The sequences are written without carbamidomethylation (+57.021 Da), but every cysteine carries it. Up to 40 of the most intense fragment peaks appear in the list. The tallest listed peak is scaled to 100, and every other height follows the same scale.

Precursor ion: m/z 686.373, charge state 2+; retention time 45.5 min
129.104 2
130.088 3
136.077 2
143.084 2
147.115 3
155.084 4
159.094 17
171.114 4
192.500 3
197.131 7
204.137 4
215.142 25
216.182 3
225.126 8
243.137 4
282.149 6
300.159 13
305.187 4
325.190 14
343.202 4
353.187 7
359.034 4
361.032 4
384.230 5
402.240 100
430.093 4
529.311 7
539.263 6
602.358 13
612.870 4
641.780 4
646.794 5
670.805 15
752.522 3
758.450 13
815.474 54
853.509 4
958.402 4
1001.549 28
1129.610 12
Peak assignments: {"147.115": "y1", "204.137": "y2", "305.187": "y3", "402.240": "y4", "602.358": "y6", "758.450": "y8", "815.474": "y9", "1001.549": "y10", "1129.610": "y12", "243.137": "b2", "300.159": "b3", "129.104": "y1-H2O", "130.088": "y1-NH3", "384.230": "y4-H2O", "225.126": "b2-H2O", "282.149": "b3-H2O", "353.187": "b4-H2O", "539.263": "b5-H2O", "215.142": "a2", "171.114": "internal LG", "159.094": "imm. W"}
First choice: Q[Deamidated]LGAWGGVSIPTGK
Certainty: 99%
Modified residues: deamidation on Q1 | Share of listed intensity explained: 77% | Cleavages seen: 10 of 13 | Protein: Testis-specific protein 10-interacting protein (TSGA10IP, Q3SY00) | Protein positions: 174-187 | Residues the ladder does not order: Q1-L2, G7-V8, S9-I10

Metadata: The sample originates from Homo sapiens. Tandem mass spectra were obtained by HCD.